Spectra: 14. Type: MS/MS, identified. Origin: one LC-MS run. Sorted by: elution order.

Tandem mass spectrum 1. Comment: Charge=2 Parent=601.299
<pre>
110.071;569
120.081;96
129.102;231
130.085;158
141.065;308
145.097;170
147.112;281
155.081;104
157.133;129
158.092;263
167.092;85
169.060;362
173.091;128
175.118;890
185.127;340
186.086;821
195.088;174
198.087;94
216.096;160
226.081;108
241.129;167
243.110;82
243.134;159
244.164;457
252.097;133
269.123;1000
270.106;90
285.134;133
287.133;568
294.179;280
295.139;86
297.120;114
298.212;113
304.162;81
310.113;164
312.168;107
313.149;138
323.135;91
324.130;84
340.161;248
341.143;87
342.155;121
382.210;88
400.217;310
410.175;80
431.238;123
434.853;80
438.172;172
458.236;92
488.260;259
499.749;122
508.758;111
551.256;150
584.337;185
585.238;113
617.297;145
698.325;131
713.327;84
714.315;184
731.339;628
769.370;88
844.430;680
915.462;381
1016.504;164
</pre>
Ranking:
1) ANTAINEGHFK (prob. 0.99)
Matched peaks:
269.12,b3-H2O
186.09,b2
844.43,y7
731.34,y6
110.07,imm. H
287.13,b3
915.46,y8
169.06,b2-NH3
185.13,int(AI)
400.22,int(NTAI)
147.11,y1
294.18,y2
158.09,a2
488.26,y4
340.16,b4-H2O
129.10,y1-H2O
714.32,y6-NH3
195.09,int(GH)
438.17,int(NEGH)
145.10,int(TA-CO)
1016.50,y9
216.10,int(NT)
130.09,y1-NH3
617.30,y5
285.13,int(HF)
157.13,int(AI-CO)
173.09,int(TA)
431.24,y3
499.75,y9-H2O²⁺
342.16,int(GHF)
508.76,y9²⁺
155.08,int(TA-H2O)
120.08,imm. F
198.09,int(NT-H2O)
458.24,y8²⁺
270.11,b3-NH3
341.14,b4-NH3
167.09,int(GH-CO)
713.33,y6-H2O
324.13,int(EGH)

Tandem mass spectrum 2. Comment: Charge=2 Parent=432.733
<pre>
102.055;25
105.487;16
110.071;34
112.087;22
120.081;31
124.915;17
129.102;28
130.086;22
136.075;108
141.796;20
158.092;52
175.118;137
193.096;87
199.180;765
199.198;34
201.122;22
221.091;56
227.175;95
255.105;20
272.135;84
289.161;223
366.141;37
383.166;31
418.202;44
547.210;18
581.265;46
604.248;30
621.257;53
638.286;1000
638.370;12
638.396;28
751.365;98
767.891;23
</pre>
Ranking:
1) LIGYENR (prob. 0.99)
Matched peaks:
638.29,y5
199.18,a2
289.16,y2
175.12,y1
136.08,imm. Y
751.37,y6
227.18,b2
193.10,int(GY-CO)
272.14,y2-NH3
221.09,int(GY)
621.26,y5-NH3
158.09,y1-NH3
581.27,y4
418.20,y3
102.06,imm. E
112.09,imm. R-NH3

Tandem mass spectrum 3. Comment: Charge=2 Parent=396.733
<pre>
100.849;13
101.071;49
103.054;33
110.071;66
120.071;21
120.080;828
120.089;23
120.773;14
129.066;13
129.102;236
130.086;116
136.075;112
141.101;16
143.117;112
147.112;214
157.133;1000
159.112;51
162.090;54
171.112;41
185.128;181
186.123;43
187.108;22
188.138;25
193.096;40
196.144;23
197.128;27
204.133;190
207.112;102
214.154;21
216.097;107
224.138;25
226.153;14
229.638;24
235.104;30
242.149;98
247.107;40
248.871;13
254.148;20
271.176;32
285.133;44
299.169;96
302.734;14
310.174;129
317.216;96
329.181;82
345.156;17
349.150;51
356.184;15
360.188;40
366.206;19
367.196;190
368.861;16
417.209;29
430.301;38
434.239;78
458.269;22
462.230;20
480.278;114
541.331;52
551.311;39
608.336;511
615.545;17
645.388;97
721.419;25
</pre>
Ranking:
1) ALGALGYK (prob. 0.99)
Matched peaks:
157.13,a2
608.34,y6
129.10,y1-H2O
147.11,y1
367.20,y3
185.13,b2
310.17,y2
130.09,y1-NH3
480.28,y4
136.08,imm. Y
143.12,int(LG-CO)
242.15,b3
299.17,int(GALG)
101.07,int(GA-CO)
171.11,int(LG)
551.31,y5
721.42,y7
224.14,b3-H2O
214.15,a3
129.07,int(GA)

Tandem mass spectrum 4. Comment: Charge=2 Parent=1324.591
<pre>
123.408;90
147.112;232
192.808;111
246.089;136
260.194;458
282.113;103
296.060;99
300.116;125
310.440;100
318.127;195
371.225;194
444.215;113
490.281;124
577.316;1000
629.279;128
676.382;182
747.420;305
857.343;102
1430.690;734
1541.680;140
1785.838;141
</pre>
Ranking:
1) MNSADNNQNTQPQNQTDAVSTELK (prob. 0.90)
Matched peaks:
577.32,y5
1430.69,y13
260.19,y2
747.42,y7
147.11,y1
318.13,int(STE)
371.23,y3-H2O
676.38,y6
246.09,b2
300.12,int(STE-H2O)
490.28,y4

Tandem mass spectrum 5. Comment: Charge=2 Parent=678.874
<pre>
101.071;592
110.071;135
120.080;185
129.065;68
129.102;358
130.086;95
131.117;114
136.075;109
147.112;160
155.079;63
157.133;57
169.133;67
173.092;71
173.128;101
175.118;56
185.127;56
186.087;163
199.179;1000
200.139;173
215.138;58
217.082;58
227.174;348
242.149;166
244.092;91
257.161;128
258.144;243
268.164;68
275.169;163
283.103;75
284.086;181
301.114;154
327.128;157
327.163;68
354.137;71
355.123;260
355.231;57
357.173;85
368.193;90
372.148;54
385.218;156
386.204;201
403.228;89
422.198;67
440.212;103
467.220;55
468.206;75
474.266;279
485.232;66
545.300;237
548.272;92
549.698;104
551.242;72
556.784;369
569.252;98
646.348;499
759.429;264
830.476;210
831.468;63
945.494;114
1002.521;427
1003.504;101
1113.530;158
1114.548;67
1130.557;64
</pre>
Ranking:
1) LLQGDALTAAQQK (prob. 0.99)
Matched peaks:
199.18,a2
101.07,imm. Q
646.35,y6
1002.52,y10
556.78,y11-H2O²⁺
129.10,y1-H2O
227.17,b2
474.27,y4
759.43,y7
258.14,y2-NH3
545.30,y5
830.48,y8
386.20,y3-NH3
242.15,int(LQ)
186.09,int(QG)
275.17,y2
147.11,y1
385.22,y3-H2O
301.11,int(QGD)
257.16,y2-H2O
945.49,y9
130.09,y1-NH3
244.09,int(GDA)
403.23,y3
357.17,int(GDAL)
173.09,int(TA)
155.08,int(TA-H2O)
215.14,int(LT)
157.13,int(AL-CO)
355.23,b3
185.13,int(AL)
372.15,int(QGDA)

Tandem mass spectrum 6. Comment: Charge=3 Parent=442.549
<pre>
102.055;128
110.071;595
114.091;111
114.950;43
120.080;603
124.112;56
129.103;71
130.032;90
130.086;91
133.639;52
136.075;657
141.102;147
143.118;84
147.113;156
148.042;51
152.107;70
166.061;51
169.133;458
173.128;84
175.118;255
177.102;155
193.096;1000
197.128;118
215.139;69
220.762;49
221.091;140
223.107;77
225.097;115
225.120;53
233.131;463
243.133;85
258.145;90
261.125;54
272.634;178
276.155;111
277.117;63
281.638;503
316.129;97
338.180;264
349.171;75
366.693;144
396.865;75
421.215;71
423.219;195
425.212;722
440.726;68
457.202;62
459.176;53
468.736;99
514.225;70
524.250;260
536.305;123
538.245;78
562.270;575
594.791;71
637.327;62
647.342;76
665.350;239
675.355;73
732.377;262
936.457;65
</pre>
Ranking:
1) M(ox)IEGFGIHSYR (prob. 0.99)
Matched peaks:
425.21,y3
136.08,imm. Y
120.08,imm. F
110.07,imm. H
562.27,y4
281.64,y4²⁺
233.13,a2
338.18,y2
732.38,y6
524.25,y9-H2O²⁺
175.12,y1
272.63,y4-H2O²⁺
366.69,y6²⁺
102.06,imm. E
197.13,b2-CH4SO
225.10,int(HS)
468.74,y8²⁺
243.13,int(IE)
675.36,y5
421.22,precursor-CH4SO³⁺
215.14,int(IE-CO)
936.46,y8
261.13,b2
225.12,int(IE-H2O)

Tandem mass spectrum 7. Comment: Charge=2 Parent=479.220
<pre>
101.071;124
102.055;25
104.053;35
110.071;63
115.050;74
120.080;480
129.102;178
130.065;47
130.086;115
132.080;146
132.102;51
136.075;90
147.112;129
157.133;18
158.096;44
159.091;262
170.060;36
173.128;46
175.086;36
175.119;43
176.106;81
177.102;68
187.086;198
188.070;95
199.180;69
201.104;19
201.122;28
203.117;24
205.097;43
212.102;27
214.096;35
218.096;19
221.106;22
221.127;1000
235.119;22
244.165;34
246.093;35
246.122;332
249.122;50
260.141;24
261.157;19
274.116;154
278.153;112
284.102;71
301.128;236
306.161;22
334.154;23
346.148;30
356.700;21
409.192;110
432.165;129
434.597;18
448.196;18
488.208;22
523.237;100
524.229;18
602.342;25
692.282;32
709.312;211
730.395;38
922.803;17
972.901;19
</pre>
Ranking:
1) TFWNMMK (prob. 0.99)
Matched peaks:
221.13,a2
120.08,imm. F
159.09,imm. W
301.13,int(WN)
709.31,y5
129.10,y1-H2O
432.17,int(WNM)
147.11,y1
130.09,y1-NH3
278.15,y2
409.19,y3
523.24,y4
249.12,b2
104.05,imm. M
692.28,y5-NH3
260.14,y2-H2O
334.15,int(FW)
306.16,int(FW-CO)
448.20,int(FWN)

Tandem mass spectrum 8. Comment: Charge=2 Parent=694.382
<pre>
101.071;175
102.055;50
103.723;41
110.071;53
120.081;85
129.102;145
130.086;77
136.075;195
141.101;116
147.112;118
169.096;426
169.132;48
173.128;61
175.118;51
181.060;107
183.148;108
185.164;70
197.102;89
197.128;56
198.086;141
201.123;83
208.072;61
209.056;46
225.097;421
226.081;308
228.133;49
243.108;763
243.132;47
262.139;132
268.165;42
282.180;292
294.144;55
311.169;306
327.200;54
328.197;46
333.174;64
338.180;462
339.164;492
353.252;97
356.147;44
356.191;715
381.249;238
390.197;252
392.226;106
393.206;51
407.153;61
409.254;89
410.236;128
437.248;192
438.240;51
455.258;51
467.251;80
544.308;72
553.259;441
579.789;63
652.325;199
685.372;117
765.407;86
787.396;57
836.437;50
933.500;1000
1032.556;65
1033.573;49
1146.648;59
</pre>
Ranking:
1) QNLVPAIVYGADK (prob. 0.99)
Matched peaks:
933.50,y9
243.11,b2
356.19,b3
339.16,b3-NH3
338.18,b3-H2O
553.26,y5
169.10,int(PA)
225.10,b2-H2O
226.08,b2-NH3
282.18,int(PAI)
390.20,y4
381.25,int(LVPA)
652.33,y6
136.08,imm. Y
437.25,b4-H2O
101.07,a1
129.10,y1-H2O
262.14,y2
147.11,y1
685.37,precursor-H2O²⁺
141.10,int(PA-CO)
765.41,y7
467.25,y9²⁺
130.09,y1-NH3
544.31,int(PAIVY)
1032.56,y10
333.17,y3
407.15,int(YGAD)
197.13,int(VP)
327.20,int(NLV)
455.26,b4
836.44,y8
228.13,int(NL)
169.13,int(VP-CO)
328.20,a3
268.17,int(VPA)

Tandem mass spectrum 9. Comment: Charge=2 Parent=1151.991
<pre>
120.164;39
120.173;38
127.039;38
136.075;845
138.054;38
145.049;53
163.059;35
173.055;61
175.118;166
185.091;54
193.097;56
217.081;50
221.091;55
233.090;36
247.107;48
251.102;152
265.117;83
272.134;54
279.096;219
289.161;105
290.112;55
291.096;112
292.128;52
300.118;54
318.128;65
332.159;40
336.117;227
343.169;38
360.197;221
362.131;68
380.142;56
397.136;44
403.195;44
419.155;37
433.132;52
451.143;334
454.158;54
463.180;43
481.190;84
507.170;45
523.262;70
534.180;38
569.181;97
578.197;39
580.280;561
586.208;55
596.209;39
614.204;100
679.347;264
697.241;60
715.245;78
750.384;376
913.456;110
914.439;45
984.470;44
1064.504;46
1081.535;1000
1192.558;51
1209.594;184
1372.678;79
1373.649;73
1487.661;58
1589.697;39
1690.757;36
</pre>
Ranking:
1) DGYDYTTDYQPAYAVGYANR (prob. 0.99)
Matched peaks:
1081.54,y10
136.08,imm. Y
580.28,y5
750.38,y7
451.14,b4
679.35,y6
336.12,b3
360.20,y3
279.10,int(YD)
1209.59,y11
175.12,y1
251.10,int(YD-CO)
913.46,y8
289.16,y2
614.20,b5
481.19,int(DYTT)
265.12,int(YT)
523.26,y4
362.13,int(DYT-H2O)
318.13,int(TTD)
173.06,b2
697.24,b6-H2O
193.10,int(GY-CO)
380.14,int(DYT)
586.21,a5
221.09,int(GY)
300.12,int(TTD-H2O)
272.13,y2-NH3
433.13,b4-H2O
292.13,int(YQ)
1192.56,y11-NH3
217.08,int(TD)
247.11,int(YT-H2O)
1064.50,y10-NH3
403.20,int(PAYA)
332.16,int(PAY)
343.17,y3-NH3

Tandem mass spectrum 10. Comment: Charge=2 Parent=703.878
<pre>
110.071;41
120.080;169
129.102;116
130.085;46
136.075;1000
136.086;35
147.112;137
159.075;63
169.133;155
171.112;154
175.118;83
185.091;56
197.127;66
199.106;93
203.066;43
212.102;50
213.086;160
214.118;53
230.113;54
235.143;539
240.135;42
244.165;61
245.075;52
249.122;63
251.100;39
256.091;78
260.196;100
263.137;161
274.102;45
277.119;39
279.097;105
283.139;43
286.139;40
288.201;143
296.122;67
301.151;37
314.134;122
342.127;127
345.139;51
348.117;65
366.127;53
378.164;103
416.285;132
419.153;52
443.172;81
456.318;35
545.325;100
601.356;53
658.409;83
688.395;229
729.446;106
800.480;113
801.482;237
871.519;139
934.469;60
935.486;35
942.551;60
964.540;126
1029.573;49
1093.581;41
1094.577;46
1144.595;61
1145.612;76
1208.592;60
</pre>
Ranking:
1) VYDSAAAALEGVIK (prob. 0.99)
Matched peaks:
136.08,imm. Y
235.14,a2
263.14,b2
871.52,y9
147.11,y1
416.29,y4
129.10,y1-H2O
800.48,y8
729.45,y7
279.10,int(YD)
378.16,b3
260.20,y2
545.33,y5
658.41,y6
256.09,int(DSA-H2O)
348.12,int(YDS-H2O)
159.08,int(SA)
942.55,y10
230.11,int(SAA)
214.12,int(AAA)
366.13,int(YDS)
345.14,int(DSAA)
212.10,int(SAA-H2O)
130.09,y1-NH3
274.10,int(DSA)
203.07,int(DS)
286.14,int(EGV)
251.10,int(YD-CO)
301.15,int(SAAA)

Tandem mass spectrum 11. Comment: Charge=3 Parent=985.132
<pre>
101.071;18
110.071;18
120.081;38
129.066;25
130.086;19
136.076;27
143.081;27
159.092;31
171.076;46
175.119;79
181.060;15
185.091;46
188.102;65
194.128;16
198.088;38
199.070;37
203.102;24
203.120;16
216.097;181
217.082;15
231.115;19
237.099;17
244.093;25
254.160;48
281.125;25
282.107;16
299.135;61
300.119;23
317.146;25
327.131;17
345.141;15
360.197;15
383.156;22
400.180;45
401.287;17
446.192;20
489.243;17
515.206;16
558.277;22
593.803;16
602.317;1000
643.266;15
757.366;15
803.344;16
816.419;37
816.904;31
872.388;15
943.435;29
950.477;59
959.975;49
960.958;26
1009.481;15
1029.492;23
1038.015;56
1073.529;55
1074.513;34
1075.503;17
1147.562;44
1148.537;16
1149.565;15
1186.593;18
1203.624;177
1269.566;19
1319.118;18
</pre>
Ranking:
1) NTTTDQFAGVTADEIADPRPYC(cam)EIIR (prob. 0.90)
Matched peaks:
602.32,y9²⁺
216.10,b2
1203.62,y9
175.12,y1
188.10,a2
299.14,b3-H2O
950.48,y7
1038.02,y18²⁺
1073.53,y19²⁺
959.98,y16²⁺
254.16,int(PR)
185.09,int(TT-H2O)
400.18,b4-H2O
120.08,imm. F
198.09,b2-H2O
199.07,b2-NH3
816.42,y13²⁺
136.08,imm. Y
317.15,b3
244.09,int(DQ)
129.07,int(AG)
203.10,int(TT)
300.12,b3-NH3
1029.49,y18-NH3²⁺
1319.12,y23²⁺
1186.59,y9-NH3
101.07,imm. Q
327.13,int(TDQ-H2O)
401.29,y3
593.80,y9-NH3²⁺
515.21,b5-H2O
217.08,int(TD)
345.14,int(TDQ)
643.27,b6-H2O

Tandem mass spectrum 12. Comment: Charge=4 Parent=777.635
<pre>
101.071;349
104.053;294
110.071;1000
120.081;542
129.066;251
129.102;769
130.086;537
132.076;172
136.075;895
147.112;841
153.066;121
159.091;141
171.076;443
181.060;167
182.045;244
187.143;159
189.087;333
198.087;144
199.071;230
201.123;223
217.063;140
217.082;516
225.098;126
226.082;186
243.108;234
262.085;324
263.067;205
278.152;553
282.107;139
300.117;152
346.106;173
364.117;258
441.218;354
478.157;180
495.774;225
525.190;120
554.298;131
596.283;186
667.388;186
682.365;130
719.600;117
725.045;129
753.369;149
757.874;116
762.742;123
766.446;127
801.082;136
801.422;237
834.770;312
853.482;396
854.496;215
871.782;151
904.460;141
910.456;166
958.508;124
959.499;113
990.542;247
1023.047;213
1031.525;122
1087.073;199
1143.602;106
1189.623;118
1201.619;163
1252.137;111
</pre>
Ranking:
1) TDM(ox)NQTDIEQTIRDQIAQHSVLLYMK (prob. 0.99)
Matched peaks:
110.07,imm. H
136.08,imm. Y
147.11,y1
129.10,y1-H2O
278.15,y2
130.09,y1-NH3
217.08,b2
853.48,y7
441.22,y3
101.07,imm. Q
189.09,a2
262.09,int(M(ox)N)
834.77,y21³⁺
104.05,imm. M
364.12,b3
990.54,y8
801.42,y20³⁺+i
243.11,int(NQ)
199.07,b2-H2O
495.77,y8²⁺
263.07,int(DM(ox))
1087.07,y18²⁺
667.39,y5
478.16,b4
346.11,b3-H2O
300.12,b3-CH4SO
801.08,y20³⁺
554.30,y4
725.05,y18³⁺
766.45,y6
225.10,int(HS)
958.51,y16²⁺
762.74,y19³⁺
1189.62,y10
1143.60,y19²⁺

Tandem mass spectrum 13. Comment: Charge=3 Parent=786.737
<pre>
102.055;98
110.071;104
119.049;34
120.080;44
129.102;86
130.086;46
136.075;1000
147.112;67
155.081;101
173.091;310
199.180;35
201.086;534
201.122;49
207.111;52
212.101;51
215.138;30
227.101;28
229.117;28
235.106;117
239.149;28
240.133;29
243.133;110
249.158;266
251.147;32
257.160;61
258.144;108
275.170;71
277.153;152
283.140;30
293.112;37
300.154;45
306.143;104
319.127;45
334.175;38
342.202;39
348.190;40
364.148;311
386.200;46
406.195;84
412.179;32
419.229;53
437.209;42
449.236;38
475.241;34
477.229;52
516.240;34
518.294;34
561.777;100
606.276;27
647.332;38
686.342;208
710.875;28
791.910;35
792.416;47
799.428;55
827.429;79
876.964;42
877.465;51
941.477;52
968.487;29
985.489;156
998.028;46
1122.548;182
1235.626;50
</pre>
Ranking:
1) AEYLEVAYALIHGELPNAEQK (prob. 0.99)
Matched peaks:
136.08,imm. Y
201.09,b2
364.15,b3
173.09,a2
249.16,int(YL-CO)
686.34,y6
1122.55,y10
985.49,y9
277.15,int(YL)
235.11,int(AY)
243.13,int(LE)
258.14,y2-NH3
110.07,imm. H
306.14,int(AYA)
561.78,y10²⁺
102.06,imm. E
129.10,y1-H2O
406.20,int(EYL)
827.43,y15²⁺
275.17,y2
147.11,y1
257.16,y2-H2O
799.43,y7
419.23,int(AYAL)
941.48,y17²⁺
477.23,b4
207.11,int(AY-CO)
877.47,y16²⁺+i
212.10,int(PN)
1235.63,y11
201.12,int(EV-CO)
792.42,y14²⁺+i
386.20,y3-H2O
130.09,y1-NH3
998.03,y18²⁺
300.15,int(EVA)
437.21,int(IHGE)
876.96,y16²⁺
348.19,int(YAL)
342.20,int(LEV)
449.24,a4
334.18,int(VAY)
293.11,int(EY)
791.91,y14²⁺
412.18,int(PNAE)
251.15,int(IH)
283.14,int(PNA)
215.14,int(LE-CO)
229.12,int(EV)
606.28,b5

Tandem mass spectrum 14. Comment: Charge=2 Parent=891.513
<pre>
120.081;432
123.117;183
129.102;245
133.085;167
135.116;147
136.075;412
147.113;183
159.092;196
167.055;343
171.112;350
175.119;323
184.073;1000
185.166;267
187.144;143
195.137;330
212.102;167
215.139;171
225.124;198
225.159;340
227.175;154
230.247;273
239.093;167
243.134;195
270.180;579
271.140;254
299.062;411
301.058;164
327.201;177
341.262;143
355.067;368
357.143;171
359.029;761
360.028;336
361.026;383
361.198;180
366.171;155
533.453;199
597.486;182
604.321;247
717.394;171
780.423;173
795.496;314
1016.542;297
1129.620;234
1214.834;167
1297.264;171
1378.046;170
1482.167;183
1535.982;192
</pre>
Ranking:
1) LGVIGGGVIGLELGSVWR (prob. 0.90)
Matched peaks:
270.18,b3
171.11,b2
175.12,y1
1016.54,y9
604.32,y5
1129.62,y10
159.09,imm. W
361.20,y2
717.39,y6

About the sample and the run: The enzyme used for digestion was trypsin. Spectra were acquired by HCD fragmentation; the instrument was Q Exactive.